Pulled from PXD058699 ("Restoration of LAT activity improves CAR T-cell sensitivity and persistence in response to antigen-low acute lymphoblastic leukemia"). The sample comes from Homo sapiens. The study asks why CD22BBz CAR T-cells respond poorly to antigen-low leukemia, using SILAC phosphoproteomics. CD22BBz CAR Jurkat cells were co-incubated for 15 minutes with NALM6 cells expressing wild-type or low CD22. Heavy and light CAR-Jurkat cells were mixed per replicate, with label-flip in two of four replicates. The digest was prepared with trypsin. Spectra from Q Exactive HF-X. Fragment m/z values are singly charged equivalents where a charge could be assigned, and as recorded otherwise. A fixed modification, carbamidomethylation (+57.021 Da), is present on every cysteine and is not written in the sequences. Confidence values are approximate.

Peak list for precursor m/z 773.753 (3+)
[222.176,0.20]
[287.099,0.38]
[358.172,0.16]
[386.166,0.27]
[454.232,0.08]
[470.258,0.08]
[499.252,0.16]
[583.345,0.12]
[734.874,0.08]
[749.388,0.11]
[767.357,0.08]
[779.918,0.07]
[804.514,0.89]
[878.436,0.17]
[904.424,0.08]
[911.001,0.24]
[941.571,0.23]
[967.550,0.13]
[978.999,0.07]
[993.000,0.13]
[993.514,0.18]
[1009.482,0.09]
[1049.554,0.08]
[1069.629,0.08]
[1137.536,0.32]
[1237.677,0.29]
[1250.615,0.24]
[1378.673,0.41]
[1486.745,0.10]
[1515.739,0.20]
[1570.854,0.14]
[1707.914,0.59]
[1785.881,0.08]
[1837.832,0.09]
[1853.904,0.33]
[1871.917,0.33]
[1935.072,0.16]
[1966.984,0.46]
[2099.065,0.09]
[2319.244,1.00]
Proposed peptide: DGNVLLHEMQIQHPTASLIAK(+4)
Estimated confidence: 99%
Theoretical neutral mass: 2318.2355 Da; Backbone bonds with an ion: 14 of 20; Protein match: T-complex protein 1 subunit zeta (CCT6A, P40227); Residues whose order the peaks leave open: D1-N3, P14-S17, A20-K21
Peak identities:
[222.176,0.20] (y2)
[287.099,0.38] (b3)
[358.172,0.16] (a4)
[386.166,0.27] (b4)
[454.232,0.08] (?)
[470.258,0.08] (int(PTASL))
[499.252,0.16] (b5)
[583.345,0.12] (y11-NH3²⁺)
[734.874,0.08] (?)
[749.388,0.11] (b7)
[767.357,0.08] (?)
[779.918,0.07] (?)
[804.514,0.89] (y8)
[878.436,0.17] (b8)
[904.424,0.08] (?)
[911.001,0.24] (y16²⁺)
[941.571,0.23] (y9)
[967.550,0.13] (y17²⁺)
[978.999,0.07] (?)
[993.000,0.13] (b18²⁺)
[993.514,0.18] (?)
[1009.482,0.09] (b9)
[1049.554,0.08] (?)
[1069.629,0.08] (y10)
[1137.536,0.32] (b10)
[1237.677,0.29] (?)
[1250.615,0.24] (b11)
[1378.673,0.41] (b12)
[1486.745,0.10] (?)
[1515.739,0.20] (b13)
[1570.854,0.14] (y14)
[1707.914,0.59] (y15)
[1785.881,0.08] (?)
[1837.832,0.09] (?)
[1853.904,0.33] (b17-H2O)
[1871.917,0.33] (b17)
[1935.072,0.16] (?)
[1966.984,0.46] (b18-H2O)
[2099.065,0.09] (?)
[2319.244,1.00] (precursor)